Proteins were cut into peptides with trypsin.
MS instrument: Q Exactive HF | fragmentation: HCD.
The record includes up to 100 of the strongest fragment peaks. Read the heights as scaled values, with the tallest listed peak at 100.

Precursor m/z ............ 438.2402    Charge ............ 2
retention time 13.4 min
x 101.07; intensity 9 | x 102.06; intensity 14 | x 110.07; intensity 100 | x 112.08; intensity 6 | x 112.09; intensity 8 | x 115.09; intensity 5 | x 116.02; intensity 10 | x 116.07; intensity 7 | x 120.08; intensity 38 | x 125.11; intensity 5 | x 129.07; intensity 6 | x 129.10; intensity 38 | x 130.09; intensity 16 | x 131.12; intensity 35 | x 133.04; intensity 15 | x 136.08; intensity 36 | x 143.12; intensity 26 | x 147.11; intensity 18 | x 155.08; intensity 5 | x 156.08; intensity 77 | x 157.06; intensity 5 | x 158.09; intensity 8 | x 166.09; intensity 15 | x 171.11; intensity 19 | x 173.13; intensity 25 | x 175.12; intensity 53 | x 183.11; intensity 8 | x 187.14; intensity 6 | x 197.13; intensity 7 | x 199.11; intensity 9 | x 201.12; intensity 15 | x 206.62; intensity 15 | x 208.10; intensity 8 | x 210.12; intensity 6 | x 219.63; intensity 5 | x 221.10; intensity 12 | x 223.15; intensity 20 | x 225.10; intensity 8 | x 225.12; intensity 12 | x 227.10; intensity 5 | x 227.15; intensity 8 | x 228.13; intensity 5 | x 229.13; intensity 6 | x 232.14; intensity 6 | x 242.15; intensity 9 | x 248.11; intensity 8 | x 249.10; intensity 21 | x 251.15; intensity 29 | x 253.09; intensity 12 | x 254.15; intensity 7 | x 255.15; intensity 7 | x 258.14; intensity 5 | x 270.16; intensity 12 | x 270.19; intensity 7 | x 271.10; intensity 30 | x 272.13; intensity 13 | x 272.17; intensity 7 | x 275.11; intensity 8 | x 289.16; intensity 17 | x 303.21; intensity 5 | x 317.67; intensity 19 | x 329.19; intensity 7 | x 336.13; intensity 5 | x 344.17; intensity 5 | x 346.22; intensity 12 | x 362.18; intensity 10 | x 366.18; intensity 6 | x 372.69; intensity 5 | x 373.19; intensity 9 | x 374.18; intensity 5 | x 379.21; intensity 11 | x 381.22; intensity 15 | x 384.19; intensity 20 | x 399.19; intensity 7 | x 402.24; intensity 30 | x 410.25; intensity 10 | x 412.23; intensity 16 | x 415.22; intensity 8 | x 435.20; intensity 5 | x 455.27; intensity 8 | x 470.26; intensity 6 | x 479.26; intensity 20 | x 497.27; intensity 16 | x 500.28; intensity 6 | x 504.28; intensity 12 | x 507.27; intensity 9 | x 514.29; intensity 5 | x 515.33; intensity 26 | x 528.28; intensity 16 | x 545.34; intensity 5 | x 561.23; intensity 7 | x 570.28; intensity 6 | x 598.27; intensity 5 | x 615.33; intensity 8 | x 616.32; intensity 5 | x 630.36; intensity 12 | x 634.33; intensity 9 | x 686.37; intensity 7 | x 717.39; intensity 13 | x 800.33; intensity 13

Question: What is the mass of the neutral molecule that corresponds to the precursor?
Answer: A neutral mass of 874.466 Da follows from (m/z − 1.00728) × 2.

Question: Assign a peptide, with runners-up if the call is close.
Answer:
1) LQHLLDH 95%

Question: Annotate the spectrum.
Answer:
imm. Q	101.07
imm. H	110.07
y1	156.08
b2-NH3	225.12
b2	242.15
y2-H2O	253.09
y2	271.10
y5²⁺	317.67
b3-NH3	362.18
y3-H2O	366.18
y6-H2O²⁺	372.69
b3	379.21
y3	384.19
y4-H2O	479.26
y4	497.27
y5-H2O	616.32
y5	634.33

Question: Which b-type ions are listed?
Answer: b2 and b3.

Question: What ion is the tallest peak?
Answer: The ion imm. H gives the peak at m/z 110.07; it corresponds to the immonium ion of histidine.

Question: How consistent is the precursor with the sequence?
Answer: Compared with the calculated m/z (438.2403), the error amounts to -0.3 ppm.

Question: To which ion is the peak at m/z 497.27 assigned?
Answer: It is y4 at m/z 497.27: the last 4 residues (LLDH), charge 1+.